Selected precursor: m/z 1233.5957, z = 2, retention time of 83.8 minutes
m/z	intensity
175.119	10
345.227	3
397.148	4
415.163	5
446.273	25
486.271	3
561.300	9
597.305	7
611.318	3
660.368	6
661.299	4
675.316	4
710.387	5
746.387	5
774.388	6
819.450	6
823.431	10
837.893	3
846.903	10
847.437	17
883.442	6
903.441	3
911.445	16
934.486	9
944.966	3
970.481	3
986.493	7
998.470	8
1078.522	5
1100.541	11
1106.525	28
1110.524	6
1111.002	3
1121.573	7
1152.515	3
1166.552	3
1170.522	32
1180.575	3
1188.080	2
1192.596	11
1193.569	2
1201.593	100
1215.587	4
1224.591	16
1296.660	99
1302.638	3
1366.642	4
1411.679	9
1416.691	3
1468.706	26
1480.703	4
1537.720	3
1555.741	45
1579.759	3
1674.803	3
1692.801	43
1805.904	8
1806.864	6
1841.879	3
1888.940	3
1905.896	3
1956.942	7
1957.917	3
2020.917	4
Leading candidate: FVD[-18.0106]GLM[+15.9949]IHSGDPVNYYVDTAVR [fairly high, 85%] or something else [very low, 15%]
Molecular formula: C111H164N28O34S; Calculated monoisotopic mass: 2465.1685 Da; Bonds covered: 15 of 21; Protein match: Small ribosomal subunit protein uS3 (RPS3, P23396); Location: 152-173; Stretches of unproven order: F1-V2, D3-M6, P12-V13, A20-V21
Interpreted peaks:
m/z 175.119: y1
m/z 345.227: y3
m/z 397.148: internal HSGD
m/z 415.163: internal D[-18.0106]GLM[+15.9949]
m/z 446.273: y4
m/z 561.300: y5
m/z 597.305: b6-CH4SO
m/z 660.368: y6
m/z 661.299: b6
m/z 710.387: b7-CH4SO
m/z 746.387: a7
m/z 774.388: b7
m/z 823.431: y7
m/z 837.893: y15-H2O^2+
m/z 846.903: y15^2+
m/z 903.441: y16^2+
m/z 911.445: b8
m/z 934.486: b9-CH4SO
m/z 970.481: a9
m/z 986.493: y8
m/z 998.470: b9
m/z 1078.522: y20-CH4SO^2+
m/z 1100.541: y9
m/z 1106.525: b11-CH4SO
m/z 1110.524: y20^2+
m/z 1152.515: b11-H2O
m/z 1170.522: b11
m/z 1201.593: parent-CH4SO^2+
m/z 1224.591: parent-H2O^2+
m/z 1296.660: y11
m/z 1366.642: b13
m/z 1411.679: y12
m/z 1416.691: b14-CH4SO
m/z 1468.706: y13
m/z 1480.703: b14
m/z 1537.720: y14-H2O
m/z 1555.741: y14
m/z 1579.759: b15-CH4SO
m/z 1674.803: y15-H2O
m/z 1692.801: y15
m/z 1805.904: y16
m/z 1841.879: b17-CH4SO
m/z 1905.896: b17
m/z 2020.917: b18

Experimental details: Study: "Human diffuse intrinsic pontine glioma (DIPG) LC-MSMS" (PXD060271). The origin of the sample is Homo sapiens. Proteins were subjected to digestion with trypsin. Acquired on Q Exactive HF with HCD.